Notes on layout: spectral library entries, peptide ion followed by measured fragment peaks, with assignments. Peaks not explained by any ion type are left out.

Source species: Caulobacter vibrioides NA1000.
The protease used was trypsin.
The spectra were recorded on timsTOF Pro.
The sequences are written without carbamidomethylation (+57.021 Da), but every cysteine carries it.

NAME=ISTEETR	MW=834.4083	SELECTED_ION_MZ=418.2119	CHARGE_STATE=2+
│ mz │ I(rel) │ Annotation │
│ 259.14 │ 5 │ y2-NH3 │
│ 276.16 │ 17 │ y2 │
│ 405.21 │ 16 │ y3 │
│ 516.24 │ 3 │ y4-H2O │
│ 534.25 │ 28 │ y4 │
│ 635.30 │ 62 │ y5 │
│ 704.32 │ 14 │ y6-H2O │
│ 722.33 │ 100 │ y6 │
END
P(correct): 0.99

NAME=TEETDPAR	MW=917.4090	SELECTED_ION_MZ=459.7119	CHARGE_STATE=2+
│ mz │ I(rel) │ Annotation │
│ 203.10 │ 6 │ a2 │
│ 213.08 │ 3 │ b2-H2O │
│ 325.20 │ 4 │ y3-H2O │
│ 326.18 │ 4 │ y3-NH3 │
│ 343.21 │ 97 │ y3 │
│ 559.28 │ 31 │ y5 │
│ 670.32 │ 15 │ y6-H2O │
│ 688.33 │ 100 │ y6 │
│ 799.36 │ 5 │ y7-H2O │
│ 817.36 │ 9 │ y7 │
END
P(correct): 0.99

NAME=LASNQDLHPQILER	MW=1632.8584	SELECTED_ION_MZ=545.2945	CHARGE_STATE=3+
│ mz │ I(rel) │ Annotation │
│ 330.14 │ 6 │ int. SNQ │
│ 417.25 │ 8 │ y3 │
│ 445.17 │ 6 │ int. SNQD │
│ 503.29 │ 5 │ y8²⁺ │
│ 530.33 │ 6 │ y4 │
│ 560.81 │ 5 │ y9²⁺ │
│ 616.33 │ 4 │ y10-NH3²⁺ │
│ 624.84 │ 6 │ y10²⁺ │
│ 625.34 │ 8 │ y10²⁺ iso1 │
│ 629.29 │ 7 │ b6 │
│ 658.39 │ 5 │ y5 │
│ 681.86 │ 7 │ y11²⁺ │
│ 755.44 │ 100 │ y6 │
│ 760.90 │ 10 │ y13²⁺ │
│ 892.50 │ 15 │ y7 │
│ 1005.58 │ 11 │ y8 │
│ 1120.61 │ 7 │ y9 │
│ 1231.63 │ 7 │ y10-NH3 │
│ 1344.69 │ 6 │ y11-H2O │
│ 1432.72 │ 10 │ y12-NH3 │
│ 1449.74 │ 46 │ y12 │
│ 1502.77 │ 9 │ y13-H2O │
│ 1520.79 │ 27 │ y13 │
END
P(correct): 0.99